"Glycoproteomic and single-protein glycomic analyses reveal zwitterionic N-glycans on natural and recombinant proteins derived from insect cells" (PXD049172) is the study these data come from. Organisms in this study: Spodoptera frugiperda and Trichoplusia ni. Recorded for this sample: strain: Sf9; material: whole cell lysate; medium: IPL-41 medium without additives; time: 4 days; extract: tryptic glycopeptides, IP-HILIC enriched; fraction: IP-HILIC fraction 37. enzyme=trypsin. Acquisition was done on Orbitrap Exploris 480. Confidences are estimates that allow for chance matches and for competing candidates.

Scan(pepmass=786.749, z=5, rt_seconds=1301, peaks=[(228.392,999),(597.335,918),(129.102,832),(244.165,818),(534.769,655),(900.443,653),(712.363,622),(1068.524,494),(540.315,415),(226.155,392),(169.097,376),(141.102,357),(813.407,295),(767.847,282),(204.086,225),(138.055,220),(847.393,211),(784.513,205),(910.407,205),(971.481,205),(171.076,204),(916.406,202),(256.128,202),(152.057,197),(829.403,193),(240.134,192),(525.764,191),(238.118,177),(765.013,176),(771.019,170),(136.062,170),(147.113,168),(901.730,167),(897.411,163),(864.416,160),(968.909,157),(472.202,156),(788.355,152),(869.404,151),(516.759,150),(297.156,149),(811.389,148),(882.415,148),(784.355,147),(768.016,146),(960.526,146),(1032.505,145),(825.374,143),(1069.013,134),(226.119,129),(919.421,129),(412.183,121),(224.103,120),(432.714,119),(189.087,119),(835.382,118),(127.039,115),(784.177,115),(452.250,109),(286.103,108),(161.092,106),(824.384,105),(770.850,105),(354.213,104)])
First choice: TSPSTPKPPEKPS(+79.97)S(+79.97)S(+79.97)PSTPQKSDTATPASTDGPAQPK
P(correct): 10%
Other possibilities: TSPS(+79.97)TPKPPEKPSS(+79.97)S(+79.97)PSTPQKSDTATPASTDGPAQPK (prob. 10%); TSPS(+79.97)TPKPPEKPS(+79.97)SS(+79.97)PSTPQKSDTATPASTDGPAQPK (prob. 5%); TSPSTPKPPEKPS(+79.97)S(+79.97)SPST(+79.97)PQKSDTATPASTDGPAQPK (prob. 5%)
These differ only in where the modification sits.
Precursor neutral mass: 3928.709 Da
Identified fragments, assuming the first: 129.102 y1-H2O, 147.113 y1, 161.092 a2, 171.076 b2-H2O, 189.087 b2, 226.119 int(GPA), 226.155 y2-H2O, 238.118 int(PAS-H2O), 244.165 y2, 256.128 int(PAS), 297.156 int(PAQ), 354.213 y3-H2O, 452.250 int(KPPE), 472.202 int(PASTD), 525.764 y11-H2O++, 534.769 y11++, 540.315 y5, 597.335 y6, 712.363 y7, 813.407 y8, 900.443 y9, 971.481 y10, 1068.524 y11